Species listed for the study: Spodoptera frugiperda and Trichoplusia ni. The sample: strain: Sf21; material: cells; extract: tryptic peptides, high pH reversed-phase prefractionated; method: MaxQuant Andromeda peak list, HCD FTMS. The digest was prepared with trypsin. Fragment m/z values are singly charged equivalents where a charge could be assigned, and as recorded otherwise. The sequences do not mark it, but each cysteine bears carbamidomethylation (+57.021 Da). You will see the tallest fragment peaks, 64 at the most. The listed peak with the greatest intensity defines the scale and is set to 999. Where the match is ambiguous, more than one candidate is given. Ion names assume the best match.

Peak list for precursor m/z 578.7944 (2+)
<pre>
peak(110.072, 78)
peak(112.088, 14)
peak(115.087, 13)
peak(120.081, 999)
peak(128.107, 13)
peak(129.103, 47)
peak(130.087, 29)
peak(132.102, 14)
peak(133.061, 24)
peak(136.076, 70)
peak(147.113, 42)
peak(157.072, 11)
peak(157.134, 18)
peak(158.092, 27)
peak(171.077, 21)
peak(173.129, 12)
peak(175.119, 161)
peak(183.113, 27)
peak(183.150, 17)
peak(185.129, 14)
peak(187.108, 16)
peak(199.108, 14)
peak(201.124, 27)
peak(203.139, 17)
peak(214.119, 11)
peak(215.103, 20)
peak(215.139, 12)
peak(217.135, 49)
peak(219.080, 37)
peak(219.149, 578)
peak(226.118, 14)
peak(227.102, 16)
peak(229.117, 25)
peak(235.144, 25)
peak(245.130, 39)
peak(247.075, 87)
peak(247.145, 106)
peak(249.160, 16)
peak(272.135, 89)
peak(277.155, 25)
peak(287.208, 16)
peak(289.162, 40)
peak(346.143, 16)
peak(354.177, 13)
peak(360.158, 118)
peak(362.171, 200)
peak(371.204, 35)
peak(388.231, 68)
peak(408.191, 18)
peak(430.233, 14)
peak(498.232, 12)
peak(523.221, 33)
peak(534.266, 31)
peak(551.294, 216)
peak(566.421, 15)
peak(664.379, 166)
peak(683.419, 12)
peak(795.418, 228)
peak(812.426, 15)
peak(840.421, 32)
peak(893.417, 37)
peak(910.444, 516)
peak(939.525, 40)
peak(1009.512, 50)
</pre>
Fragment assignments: 112.088 -> immonium R-NH3, 120.081 -> immonium F, 136.076 -> immonium Y, 158.092 -> y1-NH3, 175.119 -> y1, 187.108 -> int. VD-CO, 214.119 -> int. VN, 215.103 -> int. VD, 219.080 -> int. DM-CO, 219.149 -> a2, 245.130 -> int. ML, 247.075 -> int. DM, 247.145 -> b2, 249.160 -> int. LY-CO, 272.135 -> y2-NH3, 277.155 -> int. LY, 289.162 -> y2, 346.143 -> int. VDM, 360.158 -> int. DML, 362.171 -> b3, 371.204 -> y3-NH3, 388.231 -> y3, 523.221 -> int. DMLY, 534.266 -> y4-NH3, 551.294 -> y4, 664.379 -> y5, 795.418 -> y6, 893.417 -> y7-NH3, 910.444 -> y7, 1009.512 -> y8
Potential peptides:
- FVDMLYVNR, 0.99
Elemental formula: C53H81N13O14S
Theoretical neutral mass: 1155.5747 Da
Precursor error: -0.4 ppm
Share of listed intensity explained: 84%
Bond coverage: 8 of 8
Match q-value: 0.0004
Precursor neutral mass: 1155.574 Da